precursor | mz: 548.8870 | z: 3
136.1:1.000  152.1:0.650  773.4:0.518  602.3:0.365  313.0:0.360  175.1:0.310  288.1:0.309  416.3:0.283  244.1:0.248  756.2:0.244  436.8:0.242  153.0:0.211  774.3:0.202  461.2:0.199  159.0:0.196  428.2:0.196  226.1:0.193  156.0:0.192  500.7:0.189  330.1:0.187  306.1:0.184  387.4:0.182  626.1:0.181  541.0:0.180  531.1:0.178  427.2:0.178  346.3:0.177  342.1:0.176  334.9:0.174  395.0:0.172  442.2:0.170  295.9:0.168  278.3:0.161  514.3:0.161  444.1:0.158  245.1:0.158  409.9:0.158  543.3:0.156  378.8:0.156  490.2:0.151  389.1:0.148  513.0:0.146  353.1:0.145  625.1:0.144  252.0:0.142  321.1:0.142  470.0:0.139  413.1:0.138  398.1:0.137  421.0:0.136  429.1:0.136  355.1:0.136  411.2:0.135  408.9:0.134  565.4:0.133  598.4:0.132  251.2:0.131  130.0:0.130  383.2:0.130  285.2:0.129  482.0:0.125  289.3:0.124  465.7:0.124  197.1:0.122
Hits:
1. S[Phospho]NEDQSMGNWQIR (0.95)
Error: -0.5 ppm
Protein: Prelamin-A/C (Lmna, P48678)
Protein positions: 458-470
Stretches of unproven order: S1-M7, G8-N9, W10-Q11
Ion assignments:
| m/z | ion |
|---|---|
| 773.4 | y6 |
| 602.3 | y4 |
| 313.0 | b3-H3PO4 |
| 175.1 | y1 |
| 288.1 | y2 |
| 416.3 | y3 or b8-H3PO4^2+ |
| 436.8 | b7^2+ |
| 159.0 | W immonium |

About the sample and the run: Species: Mus musculus. Experimental condition: material: endothelial cells; extract: phosphopeptide enrichment, TiO2. Measured on Orbitrap Fusion Lumos. Fragment m/z values are accurate only to about 0.5.